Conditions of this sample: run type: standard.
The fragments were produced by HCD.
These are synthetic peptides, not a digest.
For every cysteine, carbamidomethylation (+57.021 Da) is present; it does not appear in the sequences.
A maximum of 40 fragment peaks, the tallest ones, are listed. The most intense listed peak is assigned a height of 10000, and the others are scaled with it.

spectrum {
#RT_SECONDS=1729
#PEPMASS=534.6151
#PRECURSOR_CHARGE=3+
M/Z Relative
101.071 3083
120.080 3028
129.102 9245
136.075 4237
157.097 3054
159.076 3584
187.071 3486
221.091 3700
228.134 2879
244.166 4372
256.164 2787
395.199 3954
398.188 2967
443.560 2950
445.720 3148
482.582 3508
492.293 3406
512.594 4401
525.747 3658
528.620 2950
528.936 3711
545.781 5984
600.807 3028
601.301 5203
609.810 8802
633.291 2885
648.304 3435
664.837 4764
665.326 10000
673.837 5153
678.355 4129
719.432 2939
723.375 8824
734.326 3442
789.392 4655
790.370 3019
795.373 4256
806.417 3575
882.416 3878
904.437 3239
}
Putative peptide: GVVQQSLTPHWGHR [strong]
Modified residues: none | Chemical formula: C71H108N24O19 | Calculated monoisotopic mass: 1600.8223 Da | Precursor error: +0.8 ppm | Explained intensity: 54% | Residues whose order the peaks leave open: G1-V2, S6-L7, P9-R14
Identified fragments: 101.071 Imm-Q | 129.102 a2 | 157.097 b2 | 228.134 internal VQ | 256.164 b3 | 395.199 y6(2+) | 445.720 y7(2+) | 482.582 y12(3+) | 528.936 precursor-NH3(3+) | 545.781 y9(2+) | 600.807 y10-H2O(2+) | 601.301 y10-NH3(2+) | 609.810 y10(2+) | 664.837 y11-H2O(2+) | 665.326 y11-NH3(2+) | 673.837 y11(2+) | 723.375 y12(2+) | 789.392 y6